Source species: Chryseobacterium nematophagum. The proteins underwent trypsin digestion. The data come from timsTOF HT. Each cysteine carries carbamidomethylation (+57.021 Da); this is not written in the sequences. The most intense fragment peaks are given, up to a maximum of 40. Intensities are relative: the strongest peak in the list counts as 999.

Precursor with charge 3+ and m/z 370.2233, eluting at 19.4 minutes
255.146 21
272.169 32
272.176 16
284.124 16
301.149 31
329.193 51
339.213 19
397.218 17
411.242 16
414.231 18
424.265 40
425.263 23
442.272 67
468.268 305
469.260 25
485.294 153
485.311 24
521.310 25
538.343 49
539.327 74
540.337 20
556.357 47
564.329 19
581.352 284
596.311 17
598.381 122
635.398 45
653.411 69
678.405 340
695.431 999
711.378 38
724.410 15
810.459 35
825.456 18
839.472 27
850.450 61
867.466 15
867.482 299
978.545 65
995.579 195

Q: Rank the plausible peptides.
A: LKGDPIGRPR
Est. probability: 0.99

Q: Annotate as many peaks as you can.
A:
272.169	y2+
485.294	y4+
598.381	y5+
695.431	y6+
810.459	y7+
867.482	y8+
995.579	y9+
414.231	b4+
255.146	y2-NH3+
411.242	y3-NH3+
468.268	y4-NH3+
581.352	y5-NH3+
678.405	y6-NH3+
397.218	y7-NH3++
850.450	y8-NH3+
978.545	y9-NH3+
301.149	internal KGD
424.265	internal PIGR